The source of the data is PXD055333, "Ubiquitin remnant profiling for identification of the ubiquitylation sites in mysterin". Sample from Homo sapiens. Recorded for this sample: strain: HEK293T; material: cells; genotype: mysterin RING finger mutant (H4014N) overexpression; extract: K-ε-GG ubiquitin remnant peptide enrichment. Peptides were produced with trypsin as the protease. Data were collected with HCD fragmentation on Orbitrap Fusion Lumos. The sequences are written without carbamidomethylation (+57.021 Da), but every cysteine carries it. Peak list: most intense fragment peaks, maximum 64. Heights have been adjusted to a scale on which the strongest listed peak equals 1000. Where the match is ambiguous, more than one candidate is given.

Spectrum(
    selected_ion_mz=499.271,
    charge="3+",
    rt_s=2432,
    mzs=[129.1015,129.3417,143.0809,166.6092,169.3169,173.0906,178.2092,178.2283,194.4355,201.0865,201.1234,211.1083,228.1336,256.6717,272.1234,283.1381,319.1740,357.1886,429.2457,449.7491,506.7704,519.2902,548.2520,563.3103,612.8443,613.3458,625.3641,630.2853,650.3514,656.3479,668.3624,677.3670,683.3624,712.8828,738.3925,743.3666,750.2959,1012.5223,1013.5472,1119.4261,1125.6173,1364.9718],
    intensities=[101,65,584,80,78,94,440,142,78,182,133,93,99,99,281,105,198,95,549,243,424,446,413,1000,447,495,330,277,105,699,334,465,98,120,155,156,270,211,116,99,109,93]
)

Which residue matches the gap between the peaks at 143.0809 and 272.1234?
The step is 129.0425; glutamate (E) has residue mass 129.0426 and matches it.

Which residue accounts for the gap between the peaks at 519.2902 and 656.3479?
The match is histidine (H): gap 137.0577, residue mass 137.0589.

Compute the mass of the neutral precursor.
1494.791 Da = 3 × (m/z − 1.00728).

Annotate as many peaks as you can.
y3 = 319.1740; y5 = 519.2902; y6 = 656.3479; y7^2 = 449.7491; y8 = 1012.5223; y8^2 = 506.7704; y9 = 1125.6173; y9^2 = 563.3103; y10^2 = 612.8443; y11^2 = 677.3670; y12^2 = 712.8828; b2 = 143.0809; b3 = 272.1234; y11-H2O^2 = 668.3624; int. AE-CO = 173.0906; int. AE = 201.0865; int. SL = 201.1234; int. LN = 228.1336; int. NK[+114.0429] = 357.1886; y10^2 isotope = 613.3458

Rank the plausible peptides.
AAEVLNK[+114.0429]HSLSGR
Confidence: 0.99

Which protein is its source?
Heterogeneous nuclear ribonucleoprotein M (HNRNPM, P52272), residues 128 to 140.

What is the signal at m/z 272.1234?
The signal at m/z 272.1234 corresponds to b3, namely the first 3 residues (AAE), charge 1+.

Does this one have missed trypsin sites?
No missed cleavages.